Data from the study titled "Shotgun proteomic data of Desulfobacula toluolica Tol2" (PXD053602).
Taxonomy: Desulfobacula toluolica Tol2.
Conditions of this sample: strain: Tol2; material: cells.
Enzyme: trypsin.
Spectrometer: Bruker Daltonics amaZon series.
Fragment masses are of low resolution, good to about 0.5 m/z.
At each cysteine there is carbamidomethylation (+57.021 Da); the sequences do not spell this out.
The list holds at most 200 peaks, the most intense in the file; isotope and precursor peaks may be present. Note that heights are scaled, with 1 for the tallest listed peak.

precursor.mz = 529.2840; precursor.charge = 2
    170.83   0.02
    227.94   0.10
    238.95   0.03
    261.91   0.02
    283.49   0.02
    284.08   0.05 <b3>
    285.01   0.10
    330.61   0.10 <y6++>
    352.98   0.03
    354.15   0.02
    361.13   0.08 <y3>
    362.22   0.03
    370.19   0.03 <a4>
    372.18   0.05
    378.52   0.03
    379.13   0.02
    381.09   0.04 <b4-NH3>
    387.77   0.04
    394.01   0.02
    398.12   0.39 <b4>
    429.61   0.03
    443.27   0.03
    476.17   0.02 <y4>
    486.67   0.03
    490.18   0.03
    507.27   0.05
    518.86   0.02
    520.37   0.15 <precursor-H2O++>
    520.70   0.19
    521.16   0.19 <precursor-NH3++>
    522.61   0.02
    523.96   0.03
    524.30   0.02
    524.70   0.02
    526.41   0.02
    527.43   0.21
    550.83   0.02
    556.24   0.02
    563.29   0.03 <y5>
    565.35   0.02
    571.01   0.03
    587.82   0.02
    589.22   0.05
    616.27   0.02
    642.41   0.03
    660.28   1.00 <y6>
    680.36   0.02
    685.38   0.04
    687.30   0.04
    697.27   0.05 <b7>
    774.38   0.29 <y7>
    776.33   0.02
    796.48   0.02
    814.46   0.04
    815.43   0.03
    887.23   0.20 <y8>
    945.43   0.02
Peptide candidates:
1) LGLNPSDVSR 99%
PTMs: none; Chemical formula: C44H76N14O16; Calculated monoisotopic mass: 1056.5564 Da; Precursor error: -2.8 ppm; Cleavages seen: 6 of 9; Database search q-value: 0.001; Source protein: BamF1:coenzyme F420 non-reducing hydrogenase, delta subunit (bamF1, K0N370); Residues: 180-189; Organism: Desulfobacula toluolica; Neutral mass: 1056.553 Da